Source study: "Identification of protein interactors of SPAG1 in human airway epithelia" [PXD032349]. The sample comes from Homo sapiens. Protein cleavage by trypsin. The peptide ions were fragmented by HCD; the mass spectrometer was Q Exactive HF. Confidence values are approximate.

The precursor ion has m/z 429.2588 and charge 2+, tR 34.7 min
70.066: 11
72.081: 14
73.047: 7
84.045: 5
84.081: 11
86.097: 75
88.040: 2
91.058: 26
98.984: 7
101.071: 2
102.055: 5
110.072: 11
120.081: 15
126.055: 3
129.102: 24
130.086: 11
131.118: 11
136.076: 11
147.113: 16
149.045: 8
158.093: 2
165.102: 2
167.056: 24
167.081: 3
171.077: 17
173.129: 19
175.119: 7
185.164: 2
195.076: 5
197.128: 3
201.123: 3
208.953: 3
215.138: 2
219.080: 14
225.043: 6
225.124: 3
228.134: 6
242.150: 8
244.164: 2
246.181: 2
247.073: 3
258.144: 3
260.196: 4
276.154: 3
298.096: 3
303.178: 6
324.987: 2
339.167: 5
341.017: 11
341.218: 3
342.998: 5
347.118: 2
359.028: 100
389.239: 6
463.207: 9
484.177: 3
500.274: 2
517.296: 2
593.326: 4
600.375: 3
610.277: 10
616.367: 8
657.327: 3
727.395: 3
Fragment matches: 147.11 y1; 276.15 y2; 389.24 y3; 517.30 y4; 616.37 y5; 242.15 b2; 341.22 b3; 129.10 y1-H2O; 130.09 y1-NH3; 258.14 y2-H2O; 500.27 y4-NH3; 727.40 y6-NH3; 225.12 b2-NH3; 72.08 imm V; 84.05 imm E-H2O; 84.08 imm K-NH3; 86.10 imm L/I; 101.07 imm Q; 102.06 imm E
Ranking:
- LQVQLEK [more likely than not, 80%]
Measured neutral mass: 856.503 Da